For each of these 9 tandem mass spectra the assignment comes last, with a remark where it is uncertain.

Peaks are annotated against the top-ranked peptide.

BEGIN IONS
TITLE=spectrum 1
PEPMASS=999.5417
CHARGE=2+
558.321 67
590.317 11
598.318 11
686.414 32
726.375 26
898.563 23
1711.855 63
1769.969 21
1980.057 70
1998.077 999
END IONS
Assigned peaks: 1998.077 [parent], 558.321 [y6], 686.414 [y7], 726.375 [b6], 898.563 [y9], 1769.969 [y17], 598.318 [b5]
Assignment: EVQLQQSGTELVKPGASVK
Match probability: 40%
Competing matches: none close

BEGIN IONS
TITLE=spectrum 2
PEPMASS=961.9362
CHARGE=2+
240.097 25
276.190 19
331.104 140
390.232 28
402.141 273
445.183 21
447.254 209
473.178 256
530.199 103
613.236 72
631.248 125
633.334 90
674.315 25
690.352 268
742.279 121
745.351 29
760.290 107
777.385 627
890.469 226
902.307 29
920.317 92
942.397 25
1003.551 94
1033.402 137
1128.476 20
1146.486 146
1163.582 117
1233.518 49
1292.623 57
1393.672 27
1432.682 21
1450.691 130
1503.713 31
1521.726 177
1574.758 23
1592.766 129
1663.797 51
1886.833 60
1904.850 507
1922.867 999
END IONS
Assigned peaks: 1922.867 [parent], 777.385 [y7], 690.352 [y6], 890.469 [y8], 1146.486 [b10], 1033.402 [b9], 742.279 [b7-H2O], 1163.582 [y10], 760.290 [b7], 1003.551 [y9], 920.317 [b8], 1233.518 [b11], 902.307 [b8-H2O], 1128.476 [b10-H2O]
Assignment: MAS(-h2o)C(cam)DRGC(cam)LLSPGEIM(ox)K
Match probability: 15%
Competing matches: MASC(cam)D(-h2o)RGC(cam)LLSP(ox)GEIMK (15%); MASC(cam)D(-h2o)RGC(cam)LLSPGEIM(ox)K (10%)
The fragments leave the site open.

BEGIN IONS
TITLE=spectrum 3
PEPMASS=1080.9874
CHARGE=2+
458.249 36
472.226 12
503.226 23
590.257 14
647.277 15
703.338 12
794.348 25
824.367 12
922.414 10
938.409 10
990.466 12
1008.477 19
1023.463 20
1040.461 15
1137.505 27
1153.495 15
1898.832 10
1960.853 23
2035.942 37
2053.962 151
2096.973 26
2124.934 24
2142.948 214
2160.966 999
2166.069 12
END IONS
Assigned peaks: 2160.966 [parent], 794.348 [b14^2+], 1008.477 [b9], 1153.495 [y10], 990.466 [b9-H2O]
Assignment: LC(cam)DSKGAYLLM(diox)ESSPSQDK
Match probability: 30%
Competing matches: none close

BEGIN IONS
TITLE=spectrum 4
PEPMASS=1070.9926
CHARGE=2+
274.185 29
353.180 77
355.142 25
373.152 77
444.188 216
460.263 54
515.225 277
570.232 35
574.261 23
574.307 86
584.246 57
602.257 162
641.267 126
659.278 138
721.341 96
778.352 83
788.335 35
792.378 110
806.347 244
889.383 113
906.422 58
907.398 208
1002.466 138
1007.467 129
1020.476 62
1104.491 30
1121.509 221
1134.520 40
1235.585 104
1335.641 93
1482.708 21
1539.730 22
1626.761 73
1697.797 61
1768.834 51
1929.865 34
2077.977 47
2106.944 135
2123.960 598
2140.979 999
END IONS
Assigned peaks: 2140.979 [parent], 515.225 [b7], 444.188 [b6], 1335.641 [y11-H2O], 373.152 [b5], 1626.761 [y14], 1697.797 [y15], 1768.834 [y16], 355.142 [b5-H2O]
Assignment: SGNGGAATTAEENGSMM(diox)RVIR
Match probability: 20%
Competing matches: SGNGGAATTAEENGSM(diox)MRVIR (20%)
The fragments leave the site open.

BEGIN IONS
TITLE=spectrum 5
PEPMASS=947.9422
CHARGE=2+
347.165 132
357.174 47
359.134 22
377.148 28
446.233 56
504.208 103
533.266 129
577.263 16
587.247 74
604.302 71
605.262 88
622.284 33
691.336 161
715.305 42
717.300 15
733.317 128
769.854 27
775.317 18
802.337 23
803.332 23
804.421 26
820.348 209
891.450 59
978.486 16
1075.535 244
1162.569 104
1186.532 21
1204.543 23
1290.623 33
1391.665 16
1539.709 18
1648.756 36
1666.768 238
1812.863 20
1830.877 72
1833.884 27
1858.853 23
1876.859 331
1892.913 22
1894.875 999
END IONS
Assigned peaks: 1894.875 [parent], 1075.535 [y11], 1666.768 [y16], 820.348 [b7], 347.165 [y3], 733.317 [b6], 1162.569 [y12], 504.208 [b4], 605.262 [b5], 587.247 [b5-H2O], 357.174 [b3], 715.305 [b6-H2O], 1648.756 [y16-H2O], 1290.623 [y13], 377.148 [int QM(ox)T], 769.854 [y15^2+], 803.332 [b7-NH3], 802.337 [b7-H2O], 359.134 [int QM(ox)T-H2O], 577.263 [a5], 1391.665 [y14]
Assignment: DIQM(ox)TQSTSSLSAS(-h2o)LGDR
Match probability: 10%
Competing matches: DIQM(ox)TQSTSSLS(-h2o)ASLGDR (10%); DIQM(ox)TQSTS(-h2o)SLSASLGDR (5%); DIQM(ox)TQSTSS(-h2o)LSASLGDR (5%)
The fragments leave the site open.

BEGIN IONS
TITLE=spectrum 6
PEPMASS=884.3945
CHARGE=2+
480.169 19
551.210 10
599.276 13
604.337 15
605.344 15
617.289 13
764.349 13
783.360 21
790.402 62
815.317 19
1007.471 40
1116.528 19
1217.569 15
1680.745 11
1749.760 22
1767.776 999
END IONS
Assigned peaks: 1767.776 [parent], 790.402 [y7], 815.317 [b7], 1116.528 [y9], 480.169 [b4], 1217.569 [y10], 604.337 [y5], 1680.745 [y14], 551.210 [b5]
Assignment: SYNDATYYADSVKDR
Match probability: 40%
Competing matches: none close

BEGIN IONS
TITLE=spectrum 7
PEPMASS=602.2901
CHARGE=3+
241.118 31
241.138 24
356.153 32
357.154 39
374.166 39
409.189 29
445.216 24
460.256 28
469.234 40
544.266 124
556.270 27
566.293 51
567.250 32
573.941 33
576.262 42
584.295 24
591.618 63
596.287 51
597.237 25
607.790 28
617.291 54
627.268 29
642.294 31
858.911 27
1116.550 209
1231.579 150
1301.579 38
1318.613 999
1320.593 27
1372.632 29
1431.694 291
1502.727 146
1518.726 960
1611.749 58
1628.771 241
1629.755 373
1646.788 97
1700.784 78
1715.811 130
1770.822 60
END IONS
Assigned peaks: 1116.550 [y8], 1502.727 [y12], 1700.784 [y14-NH3], 566.293 [y4], 596.287 [parent-H2O^3+], 445.216 [y6^2+]
Assignment: SSQN(deam)IGTNIHWYQQK
Match probability: 35%
Competing matches: none close

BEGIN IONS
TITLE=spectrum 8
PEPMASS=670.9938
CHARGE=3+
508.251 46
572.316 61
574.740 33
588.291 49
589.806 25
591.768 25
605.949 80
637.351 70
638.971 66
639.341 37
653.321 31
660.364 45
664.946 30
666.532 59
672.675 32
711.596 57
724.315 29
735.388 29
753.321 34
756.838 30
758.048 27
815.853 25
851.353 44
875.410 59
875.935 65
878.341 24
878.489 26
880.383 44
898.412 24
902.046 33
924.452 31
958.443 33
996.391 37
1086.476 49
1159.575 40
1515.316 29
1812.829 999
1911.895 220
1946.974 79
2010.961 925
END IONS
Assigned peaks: 1812.829 [y15], 2010.961 [parent], 1911.895 [y16], 572.316 [b10^2+], 753.321 [y6], 898.412 [y15-NH3^2+]
Assignment: VVSTLHIQHQDWM(ox)SGKE
Match probability: 40%
Competing matches: none close

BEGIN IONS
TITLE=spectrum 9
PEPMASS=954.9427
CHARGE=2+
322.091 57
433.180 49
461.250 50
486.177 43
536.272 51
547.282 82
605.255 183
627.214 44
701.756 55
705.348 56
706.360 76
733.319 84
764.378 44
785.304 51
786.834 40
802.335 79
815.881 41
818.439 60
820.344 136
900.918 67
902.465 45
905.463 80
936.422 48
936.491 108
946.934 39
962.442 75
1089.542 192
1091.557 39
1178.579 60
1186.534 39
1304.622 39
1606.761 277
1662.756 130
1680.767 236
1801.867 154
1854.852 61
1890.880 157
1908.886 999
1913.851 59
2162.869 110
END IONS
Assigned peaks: 1908.886 [parent], 1680.767 [y16], 1089.542 [y11], 605.255 [b5], 820.344 [b7], 1662.756 [y16-H2O], 733.319 [b6], 547.282 [y5], 905.463 [y9], 802.335 [b7-H2O], 818.439 [y8], 705.348 [y7], 536.272 [y11-H2O^2+], 1304.622 [y13], 1186.534 [b11-H2O]
Assignment: DIQM(ox)TQSPSSLSASLGDR
Match probability: 40%
Competing matches: none close

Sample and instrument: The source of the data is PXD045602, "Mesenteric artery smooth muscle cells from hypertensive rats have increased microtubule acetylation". The sample originates from Rattus norvegicus. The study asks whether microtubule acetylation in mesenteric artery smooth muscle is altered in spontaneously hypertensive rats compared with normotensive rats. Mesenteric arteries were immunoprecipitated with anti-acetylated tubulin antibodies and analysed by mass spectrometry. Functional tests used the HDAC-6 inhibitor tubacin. Mesenteric arteries (100 µg) immunoprecipitated with anti-acetylated tubulin antibodies, eluted, modified FASP, trypsin plus Glu-C digestion, STAGE-tip cleanup; timsTOF Pro LC-MS/MS. The proteins were cleaved with trypsin. The instrument in this experiment was timsTOF Pro. Note that fragments of known charge are reported as if singly charged.